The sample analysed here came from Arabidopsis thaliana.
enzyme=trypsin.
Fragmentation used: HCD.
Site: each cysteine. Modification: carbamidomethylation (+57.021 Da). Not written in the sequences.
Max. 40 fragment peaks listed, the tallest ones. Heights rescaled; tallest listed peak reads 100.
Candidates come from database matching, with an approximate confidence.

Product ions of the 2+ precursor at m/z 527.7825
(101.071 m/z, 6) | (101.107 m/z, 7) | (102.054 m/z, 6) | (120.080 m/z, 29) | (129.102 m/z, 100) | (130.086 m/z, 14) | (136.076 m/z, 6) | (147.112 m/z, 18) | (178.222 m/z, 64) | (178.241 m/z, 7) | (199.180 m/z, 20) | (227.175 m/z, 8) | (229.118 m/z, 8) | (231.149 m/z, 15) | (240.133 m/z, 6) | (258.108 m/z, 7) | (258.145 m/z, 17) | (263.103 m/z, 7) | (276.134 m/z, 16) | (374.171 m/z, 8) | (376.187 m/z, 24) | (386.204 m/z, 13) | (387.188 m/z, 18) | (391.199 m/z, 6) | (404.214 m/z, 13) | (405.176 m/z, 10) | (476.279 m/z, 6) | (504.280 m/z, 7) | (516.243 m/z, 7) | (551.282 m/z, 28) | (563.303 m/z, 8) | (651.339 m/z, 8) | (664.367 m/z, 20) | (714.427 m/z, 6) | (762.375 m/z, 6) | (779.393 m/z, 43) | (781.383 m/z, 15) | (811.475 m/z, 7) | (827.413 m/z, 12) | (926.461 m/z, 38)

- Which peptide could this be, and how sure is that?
  KFDIFQEK
ID confidence: 99%

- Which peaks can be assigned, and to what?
  101.07 [imm. Q], 101.11 [a1], 102.05 [imm. E], 120.08 [imm. F], 129.10 [y1-H2O], 130.09 [y1-NH3], 147.11 [y1], 229.12 [int. DI], 258.11 [int. QE], 258.15 [y2-H2O], 263.10 [int. FD], 276.13 [int. FQ], 374.17 [b3-NH3], 376.19 [int. FDI], 386.20 [y3-H2O], 387.19 [y3-NH3], 391.20 [b3], 404.21 [y3], 405.18 [int. FQE], 504.28 [b4], 551.28 [y4], 664.37 [y5], 762.38 [b6-NH3], 779.39 [y6], 926.46 [y7]

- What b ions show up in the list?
  b3 and b4.

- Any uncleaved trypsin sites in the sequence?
  Missed cleavage count: 1; located after K1.

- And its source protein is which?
  H15 domain-containing protein (C24_LOCUS13037, A0A5S9XER3), residues 382 to 389; number of other genes with the same peptide: 3.